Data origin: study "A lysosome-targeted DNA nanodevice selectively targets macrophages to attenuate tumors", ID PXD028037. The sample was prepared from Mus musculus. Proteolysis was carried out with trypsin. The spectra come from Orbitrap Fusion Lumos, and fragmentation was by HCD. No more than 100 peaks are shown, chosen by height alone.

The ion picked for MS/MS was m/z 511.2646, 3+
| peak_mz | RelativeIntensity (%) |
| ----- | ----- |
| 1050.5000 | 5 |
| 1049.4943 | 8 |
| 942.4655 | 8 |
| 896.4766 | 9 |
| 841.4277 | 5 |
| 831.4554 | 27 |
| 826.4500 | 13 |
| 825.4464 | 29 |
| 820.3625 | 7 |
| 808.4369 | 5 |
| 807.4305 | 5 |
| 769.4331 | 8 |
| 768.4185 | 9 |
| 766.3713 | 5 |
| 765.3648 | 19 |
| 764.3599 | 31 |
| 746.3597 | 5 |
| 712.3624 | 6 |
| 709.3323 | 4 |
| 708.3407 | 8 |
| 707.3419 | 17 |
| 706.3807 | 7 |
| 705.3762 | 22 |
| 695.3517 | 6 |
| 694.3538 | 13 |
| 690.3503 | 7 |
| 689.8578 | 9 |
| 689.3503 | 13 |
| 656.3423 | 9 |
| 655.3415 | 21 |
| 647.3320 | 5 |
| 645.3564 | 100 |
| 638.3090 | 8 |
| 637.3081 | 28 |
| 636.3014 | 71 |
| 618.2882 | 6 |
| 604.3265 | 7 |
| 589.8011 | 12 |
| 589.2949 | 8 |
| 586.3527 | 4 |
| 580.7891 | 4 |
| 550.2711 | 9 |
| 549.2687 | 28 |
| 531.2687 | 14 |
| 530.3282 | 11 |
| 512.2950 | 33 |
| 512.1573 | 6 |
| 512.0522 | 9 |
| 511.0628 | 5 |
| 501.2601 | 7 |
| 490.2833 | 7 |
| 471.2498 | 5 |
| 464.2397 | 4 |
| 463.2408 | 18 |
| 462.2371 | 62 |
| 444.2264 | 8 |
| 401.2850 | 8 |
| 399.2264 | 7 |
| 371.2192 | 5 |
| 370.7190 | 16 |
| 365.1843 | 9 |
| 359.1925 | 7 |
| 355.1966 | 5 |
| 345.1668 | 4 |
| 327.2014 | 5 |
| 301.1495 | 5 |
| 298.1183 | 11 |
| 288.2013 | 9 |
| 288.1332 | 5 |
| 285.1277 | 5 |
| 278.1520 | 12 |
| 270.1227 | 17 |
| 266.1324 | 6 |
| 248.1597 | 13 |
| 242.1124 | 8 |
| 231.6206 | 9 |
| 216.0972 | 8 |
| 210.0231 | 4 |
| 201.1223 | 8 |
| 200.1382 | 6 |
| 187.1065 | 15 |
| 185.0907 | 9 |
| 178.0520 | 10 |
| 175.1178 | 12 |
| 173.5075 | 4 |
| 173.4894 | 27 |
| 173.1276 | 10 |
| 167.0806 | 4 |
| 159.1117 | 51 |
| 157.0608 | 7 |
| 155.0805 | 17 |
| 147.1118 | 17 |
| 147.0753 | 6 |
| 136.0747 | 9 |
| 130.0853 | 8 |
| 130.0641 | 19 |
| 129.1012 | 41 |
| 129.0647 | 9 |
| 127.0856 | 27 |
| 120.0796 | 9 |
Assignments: 127.0856 a2+, 129.1012 y1-H2O+, 130.0853 y1-NH3+, 147.1118 y1+, 155.0805 b2+, 216.0972 internal GAS, 231.6206 y4++, 242.1124 b3+, 266.1324 y5-H2O++, 278.1520 y2+, 301.1495 internal KGD, 327.2014 a4+, 345.1668 y7-H2O++, 355.1966 b4+, 365.1843 y3+, 444.2264 y4-H2O+, 462.2371 y4+, 463.2408 y4+ 13C, 464.2397 y4+ 13C2, 549.2687 y5+, 550.2711 y5+ 13C, 580.7891 y12-NH3++, 589.2949 y12++, 618.2882 y6-H2O+, 636.3014 y6+, 637.3081 y6+ 13C, 638.3090 y6+ 13C2, 655.3415 b7+, 656.3423 b7+ 13C, 689.3503 y14++, 689.8578 y14++ 13C, 707.3419 y7+, 708.3407 y7+ 13C, 746.3597 y8-H2O+, 764.3599 y8+, 765.3648 y8+ 13C, 766.3713 y8+ 13C2, 768.4185 b8+, 807.4305 b9-H2O+, 808.4369 b9-H2O+ 13C, 825.4464 b9+, 826.4500 b9+ 13C, 896.4766 b10+, 1049.4943 y11+, 1050.5000 y11+ 13C
Sequence: GPSLKGDLGASSPSMK [very high, 99%]
PTMs: none
Chemical formula: C64H110N18O23S
Calculated mass: 1530.7712 Da
Mass error: +0.5 ppm
Explained intensity: 50%
Cleavages seen: 13 of 15
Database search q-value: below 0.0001
Taxon: Mus musculus
Order taken from the database: G1-P2, G6-D7